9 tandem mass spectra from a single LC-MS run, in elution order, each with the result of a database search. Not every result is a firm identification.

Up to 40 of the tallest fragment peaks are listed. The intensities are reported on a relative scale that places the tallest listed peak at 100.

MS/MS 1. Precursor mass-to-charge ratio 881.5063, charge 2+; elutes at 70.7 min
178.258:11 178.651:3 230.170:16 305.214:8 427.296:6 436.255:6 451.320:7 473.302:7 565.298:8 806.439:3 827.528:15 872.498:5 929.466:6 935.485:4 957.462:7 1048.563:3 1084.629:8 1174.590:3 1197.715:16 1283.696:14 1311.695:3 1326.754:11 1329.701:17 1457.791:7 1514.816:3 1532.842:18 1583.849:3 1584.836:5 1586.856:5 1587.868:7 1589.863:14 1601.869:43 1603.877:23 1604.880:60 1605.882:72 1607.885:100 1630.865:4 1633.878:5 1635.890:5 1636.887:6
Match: unassigned

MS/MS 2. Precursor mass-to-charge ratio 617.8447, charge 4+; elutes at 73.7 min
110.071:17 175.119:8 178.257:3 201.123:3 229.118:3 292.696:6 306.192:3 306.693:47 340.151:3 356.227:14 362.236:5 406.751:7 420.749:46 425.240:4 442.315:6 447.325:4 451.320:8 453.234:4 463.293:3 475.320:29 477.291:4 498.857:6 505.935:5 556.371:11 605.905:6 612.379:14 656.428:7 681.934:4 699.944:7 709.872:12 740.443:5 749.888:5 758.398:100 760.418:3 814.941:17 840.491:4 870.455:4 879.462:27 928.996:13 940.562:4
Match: (+304.21)-GIHVEIPGAQAESLGPLQVAR with a sodium ion in place of a proton (+21.982 Da); the site is not settled
How sure: 90%
Fragment assignments: 110.071 (H immonium) | 175.119 (y1) | 201.123 (int SL) | 229.118 (int VE) | 306.693 (b3²⁺) | 356.227 (b4²⁺) | 362.236 (b1) | 420.749 (b5²⁺) | 447.325 (a2) | 475.320 (b2) | 477.291 (b6²⁺) | 612.379 (b3) | 709.872 (y14²⁺) | 740.443 (y7) | 749.888 (y15-NH3²⁺) | 758.398 (y15²⁺) | 814.941 (y16²⁺) | 840.491 (b5) | 870.455 (y17-H2O²⁺) | 879.462 (y17²⁺) | 928.996 (y18²⁺) | 940.562 (y9)

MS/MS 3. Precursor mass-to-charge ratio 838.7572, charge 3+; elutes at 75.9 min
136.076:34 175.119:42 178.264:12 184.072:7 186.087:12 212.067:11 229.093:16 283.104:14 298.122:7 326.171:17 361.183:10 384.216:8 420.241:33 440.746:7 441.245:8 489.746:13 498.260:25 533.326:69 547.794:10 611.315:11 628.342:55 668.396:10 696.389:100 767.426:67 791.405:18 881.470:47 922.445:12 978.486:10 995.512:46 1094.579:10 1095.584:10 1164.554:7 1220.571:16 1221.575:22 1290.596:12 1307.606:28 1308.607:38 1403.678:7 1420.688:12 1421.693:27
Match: (+304.21)-DLYANNVLSGGTT(-18.01)MYPGIADR
How sure: 40%
Close rivals: (+304.21)-DLYANNVLSGGT(-18.01)TMYPGIADR (40%); something else (20%)
Fragment assignments for the leading candidate: 136.076 (Y immonium) | 175.119 (y1) | 186.087 (int AN) | 229.093 (int NN) | 361.183 (y3) | 420.241 (b1) | 441.245 (int NNVL) | 533.326 (b2) | 611.315 (y6-NH3) | 628.342 (y6) | 668.396 (a3) | 696.389 (b3) | 767.426 (b4) | 791.405 (y7) | 881.470 (b5) | 922.445 (y8) | 978.486 (b6-NH3) | 995.512 (b6) | 1094.579 (b7) | 1095.584 (b7 iso1) | 1220.571 (y12) | 1221.575 (y12 iso1) | 1307.606 (y13) | 1308.607 (y13 iso1) | 1420.688 (y14)

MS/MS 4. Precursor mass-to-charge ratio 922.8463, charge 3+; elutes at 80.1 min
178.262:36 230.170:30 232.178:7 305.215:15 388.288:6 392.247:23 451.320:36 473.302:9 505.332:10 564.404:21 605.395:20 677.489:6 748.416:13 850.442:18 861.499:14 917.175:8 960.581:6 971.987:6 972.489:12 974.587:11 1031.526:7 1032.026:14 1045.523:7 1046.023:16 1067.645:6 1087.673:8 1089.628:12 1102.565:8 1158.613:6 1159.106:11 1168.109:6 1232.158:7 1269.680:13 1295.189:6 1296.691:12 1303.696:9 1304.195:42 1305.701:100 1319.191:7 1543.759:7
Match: (+304.21)-SIYGEK(+304.21)FEDENFILK(+304.21) with a sodium ion in place of a proton (+21.982 Da); the site is not settled
How sure: 90%
Fragment assignments: 305.215 (cleaved tag) | 392.247 (b1) | 451.320 (y1) | 505.332 (b2) | 564.404 (y2) | 677.489 (y3) | 850.442 (b9²⁺) | 917.175 (prec-NH3³⁺) | 971.987 (b11²⁺) | 972.489 (b11²⁺ iso1) | 1045.523 (b12²⁺) | 1046.023 (b12²⁺ iso1) | 1067.645 (y6) | 1158.613 (b14²⁺) | 1159.106 (b14²⁺ iso1)

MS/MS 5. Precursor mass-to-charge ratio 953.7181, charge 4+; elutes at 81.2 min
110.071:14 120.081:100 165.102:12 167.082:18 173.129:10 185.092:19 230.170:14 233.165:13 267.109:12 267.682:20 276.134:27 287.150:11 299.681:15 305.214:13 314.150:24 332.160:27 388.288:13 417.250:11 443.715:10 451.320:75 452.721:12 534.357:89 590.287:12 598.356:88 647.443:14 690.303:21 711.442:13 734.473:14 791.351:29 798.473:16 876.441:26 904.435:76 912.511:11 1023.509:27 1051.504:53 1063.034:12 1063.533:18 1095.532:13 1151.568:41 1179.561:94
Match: FRC(+57.02)PETLFQPSFIGMESAGIHETTYNSIM(+15.99)K(+304.21)
How sure: 90%
Fragment assignments: 110.071 (H immonium) | 120.081 (F immonium) | 167.082 (int PS-H2O) | 185.092 (int PS) | 267.109 (int HE) | 267.682 (y2-CH4SO²⁺) | 276.134 (int FQ) | 287.150 (b2-NH3) | 299.681 (y2²⁺) | 305.214 (cleaved tag) | 314.150 (int PSF-H2O) | 332.160 (int PSF) | 443.715 (b7-H2O²⁺) | 451.320 (y1) | 452.721 (b7²⁺) | 534.357 (y2-CH4SO) | 590.287 (b9²⁺) | 598.356 (y2) | 647.443 (y3-CH4SO) | 690.303 (b5) | 711.442 (y3) | 734.473 (y4-CH4SO) | 791.351 (b6) | 798.473 (y4) | 876.441 (a7) | 904.435 (b7) | 912.511 (y5) | 1023.509 (a8) | 1051.504 (b8) | 1151.568 (y18²⁺) | 1179.561 (b9)

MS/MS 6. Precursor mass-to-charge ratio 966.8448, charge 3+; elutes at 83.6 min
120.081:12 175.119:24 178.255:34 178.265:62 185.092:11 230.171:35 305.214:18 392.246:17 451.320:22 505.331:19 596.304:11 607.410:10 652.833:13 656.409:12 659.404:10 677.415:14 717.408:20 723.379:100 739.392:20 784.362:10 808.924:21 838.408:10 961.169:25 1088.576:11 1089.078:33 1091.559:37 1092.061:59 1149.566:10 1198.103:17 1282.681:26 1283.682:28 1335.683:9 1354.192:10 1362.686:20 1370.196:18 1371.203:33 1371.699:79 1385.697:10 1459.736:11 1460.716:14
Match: (+304.21)-SIPDGSEK(+304.21)GDFIALDLGGSSFR with a sodium ion in place of a proton (+21.982 Da); the site is not settled
How sure: 40%
Close rivals: something else (60%)
Fragment assignments: 120.081 (F immonium) | 175.119 (y1) | 305.214 (cleaved tag) | 392.246 (b1) | 505.331 (b2) | 717.408 (b4) | 723.379 (y7) | 808.924 (b10²⁺) | 838.408 (y8) | 961.169 (prec-NH3³⁺) | 1088.576 (b15²⁺) | 1091.559 (y18²⁺) | 1092.061 (y18²⁺ iso1) | 1282.681 (y12) | 1283.682 (y12 iso1) | 1354.192 (b21-NH3²⁺)

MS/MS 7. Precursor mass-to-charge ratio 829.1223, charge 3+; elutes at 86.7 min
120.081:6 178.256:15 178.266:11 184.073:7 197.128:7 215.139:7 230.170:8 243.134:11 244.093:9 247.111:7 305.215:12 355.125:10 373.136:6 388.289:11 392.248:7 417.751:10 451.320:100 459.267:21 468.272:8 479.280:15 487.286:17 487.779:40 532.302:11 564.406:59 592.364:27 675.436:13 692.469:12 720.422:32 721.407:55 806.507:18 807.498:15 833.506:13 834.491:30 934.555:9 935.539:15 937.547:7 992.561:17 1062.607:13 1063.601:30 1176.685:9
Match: (+304.21)-SSIQ(+0.98)ITGALEDQMNQLK(+304.21)
How sure: 98%
Fragment assignments: 197.128 (int IT-H2O) | 215.139 (int IT) | 243.134 (int IQ(+0.98)) | 244.093 (int DQ) | 305.215 (cleaved tag) | 355.125 (int EDQ-H2O) | 373.136 (int EDQ) | 392.248 (b1) | 451.320 (y1) | 479.280 (b2) | 564.406 (y2) | 592.364 (b3) | 675.436 (y3-NH3) | 692.469 (y3) | 721.407 (b4) | 806.507 (y4) | 834.491 (b5) | 935.539 (b6) | 937.547 (y5) | 992.561 (b7) | 1063.601 (b8) | 1176.685 (b9)

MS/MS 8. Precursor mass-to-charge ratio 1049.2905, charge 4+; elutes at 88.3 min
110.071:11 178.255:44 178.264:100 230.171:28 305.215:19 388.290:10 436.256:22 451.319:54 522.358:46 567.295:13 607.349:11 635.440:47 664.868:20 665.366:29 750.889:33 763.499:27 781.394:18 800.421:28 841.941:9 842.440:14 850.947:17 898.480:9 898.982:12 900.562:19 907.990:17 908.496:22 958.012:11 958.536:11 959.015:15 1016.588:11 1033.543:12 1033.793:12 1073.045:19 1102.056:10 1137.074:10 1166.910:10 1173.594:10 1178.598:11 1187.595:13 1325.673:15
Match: (+304.21)-MMVDK(+304.21)DGDVTITN(+0.98)DGATILSMM(+15.99)DVDHQIAK(+304.21)
How sure: 55%
Close rivals: (+304.21)-MMVDK(+304.21)DGDVTITN(+0.98)DGATILSM(+15.99)MDVDHQIAK(+304.21) (40%)
Fragment assignments for the leading candidate: 110.071 (H immonium) | 305.215 (cleaved tag) | 436.256 (b1) | 451.319 (y1) | 522.358 (y2) | 567.295 (b2) | 607.349 (b5²⁺) | 635.440 (y3) | 664.868 (b6²⁺) | 665.366 (b6²⁺ iso1) | 750.889 (b8²⁺) | 763.499 (y4) | 781.394 (b4) | 800.421 (b9²⁺) | 841.941 (b10-H2O²⁺) | 842.440 (b10-NH3²⁺) | 850.947 (b10²⁺) | 898.480 (b11-H2O²⁺) | 898.982 (b11-NH3²⁺) | 900.562 (y5) | 958.012 (b12²⁺) | 1073.045 (b14²⁺) | 1137.074 (b16²⁺) | 1178.598 (b17-H2O²⁺) | 1187.595 (b17²⁺)

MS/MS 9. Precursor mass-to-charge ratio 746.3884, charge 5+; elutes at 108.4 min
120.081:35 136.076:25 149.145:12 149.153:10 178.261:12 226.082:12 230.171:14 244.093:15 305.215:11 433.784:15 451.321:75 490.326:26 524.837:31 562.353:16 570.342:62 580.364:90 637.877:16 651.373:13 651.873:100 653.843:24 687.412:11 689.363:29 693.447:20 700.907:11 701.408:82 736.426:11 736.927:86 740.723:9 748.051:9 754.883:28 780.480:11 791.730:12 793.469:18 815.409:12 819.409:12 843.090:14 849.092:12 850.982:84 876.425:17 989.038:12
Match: unknown

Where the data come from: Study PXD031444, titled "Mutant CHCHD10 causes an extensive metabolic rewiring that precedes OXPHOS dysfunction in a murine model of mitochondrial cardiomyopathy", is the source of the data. Sample from Mus musculus. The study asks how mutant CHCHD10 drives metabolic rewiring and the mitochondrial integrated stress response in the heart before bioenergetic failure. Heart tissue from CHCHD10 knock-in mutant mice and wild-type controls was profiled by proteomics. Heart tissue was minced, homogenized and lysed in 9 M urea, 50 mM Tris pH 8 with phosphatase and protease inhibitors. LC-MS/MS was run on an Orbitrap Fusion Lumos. Recorded for this sample: material: heart. Cleavage enzyme: trypsin. Spectra from Orbitrap Fusion Lumos, fragmentation method HCD.